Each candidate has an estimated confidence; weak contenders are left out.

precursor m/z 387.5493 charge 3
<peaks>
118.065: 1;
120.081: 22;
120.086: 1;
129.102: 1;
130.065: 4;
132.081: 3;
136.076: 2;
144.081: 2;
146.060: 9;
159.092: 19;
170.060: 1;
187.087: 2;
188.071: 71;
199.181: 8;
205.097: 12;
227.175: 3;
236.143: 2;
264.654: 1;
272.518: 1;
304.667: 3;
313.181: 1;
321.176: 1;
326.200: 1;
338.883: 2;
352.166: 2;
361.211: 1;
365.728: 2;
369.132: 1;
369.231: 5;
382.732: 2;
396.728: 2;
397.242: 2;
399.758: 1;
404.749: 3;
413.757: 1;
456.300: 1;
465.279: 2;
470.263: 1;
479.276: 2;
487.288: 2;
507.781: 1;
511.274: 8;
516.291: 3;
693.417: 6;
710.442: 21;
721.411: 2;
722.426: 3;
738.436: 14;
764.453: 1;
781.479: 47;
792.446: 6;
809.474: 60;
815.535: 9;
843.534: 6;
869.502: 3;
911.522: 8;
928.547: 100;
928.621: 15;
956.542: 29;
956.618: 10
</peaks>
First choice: RASRGPIAFW
How sure: 99%
Mods: none
Molecular formula: C54H81N17O12
Precursor mass error: +0.9 ppm
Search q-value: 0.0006
Protein match: Melanoma-associated antigen D2 (MAGED2, Q9UNF1)
Precursor neutral mass: 1159.626 Da
Labelled peaks: a9 = 928.547, b8 = 809.474, a8 = 781.479, b9 = 956.542, immonium F = 120.081, a7 = 710.442, immonium W = 159.092, b7 = 738.436, y1 = 205.097, b5-NH3 = 511.274, b8-NH3 = 792.446, b6-NH3^2+ = 304.667, b7-NH3 = 721.411, y1-H2O = 187.087, y2 = 352.166, b8-NH3^2+ = 396.728, b4^2+ = 236.143, b5^2+ = 264.654, b6^2+ = 313.181, b9-NH3^2+ = 470.263, b7-NH3^2+ = 361.211

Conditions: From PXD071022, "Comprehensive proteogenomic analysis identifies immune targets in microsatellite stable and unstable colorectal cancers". The sample analysed here came from Homo sapiens. The sample: material: primary tumor tissue (colon); clinical group: colorectal adenocarcinoma; extract: HLA class I peptides (W6/32 immunoprecipitation). These are peptides measured without any protease digest. Instrument = Orbitrap Ascend.